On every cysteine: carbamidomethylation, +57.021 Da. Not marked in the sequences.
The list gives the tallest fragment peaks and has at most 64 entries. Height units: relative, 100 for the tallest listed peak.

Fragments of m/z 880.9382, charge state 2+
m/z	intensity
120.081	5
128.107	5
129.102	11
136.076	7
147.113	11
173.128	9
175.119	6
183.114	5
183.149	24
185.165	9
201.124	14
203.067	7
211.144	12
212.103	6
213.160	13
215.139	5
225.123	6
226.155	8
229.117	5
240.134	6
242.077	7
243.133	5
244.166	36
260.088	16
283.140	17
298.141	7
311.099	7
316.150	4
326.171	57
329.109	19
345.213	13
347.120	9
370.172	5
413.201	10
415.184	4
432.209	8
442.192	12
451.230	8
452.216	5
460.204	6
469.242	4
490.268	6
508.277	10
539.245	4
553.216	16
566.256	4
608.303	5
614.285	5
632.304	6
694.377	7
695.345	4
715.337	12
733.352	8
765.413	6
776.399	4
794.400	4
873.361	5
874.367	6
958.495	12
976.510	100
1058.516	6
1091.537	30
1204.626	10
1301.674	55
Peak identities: 147.113 y1, 244.166 y2, 345.213 y3, 508.277 y4, 694.377 y6, 765.413 y7, 976.510 y9, 1091.537 y10, 1204.626 y11, 1301.674 y12, 201.124 b2, 316.150 b3, 460.204 b5, 129.102 y1-H2O, 226.155 y2-H2O, 490.268 y4-H2O, 958.495 y9-H2O, 183.114 b2-H2O, 298.141 b3-H2O, 442.192 b5-H2O, 539.245 b6-H2O, 173.128 a2, 432.209 a5, 183.149 internal PL-CO, 203.067 internal SD, 211.144 internal PL, 212.103 internal PN, 229.117 internal LD, 242.077 internal SDG-H2O, 260.088 internal SDG, 283.140 internal PNA, 326.171 internal PLD, 347.120 internal SDGS, 370.172 internal PNAS, 413.201 internal SPLD, 469.242 internal PNASV, 608.303 internal PLDPNA, 632.304 internal PNASVY, 136.076 Imm-Y
Matches: {"LSDGSPLDPNASVYTPK": "99%"}
Chemical formula: C77H121N19O28; Backbone bonds with an ion: 12 of 16; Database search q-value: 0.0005; Precursor neutral mass: 1759.862 Da; Order not shown by the fragments: L1-S2, G4-S5, P9-N10, S12-V13

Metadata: Species in the dataset: Spodoptera frugiperda and Trichoplusia ni. Recorded for this sample: strain: Sf21; material: cells; extract: tryptic peptides, high pH reversed-phase prefractionated; method: MaxQuant Andromeda peak list, HCD FTMS. Peptides were produced with trypsin as the protease. The software merged each recognised isotope cluster into one peak at charge 1.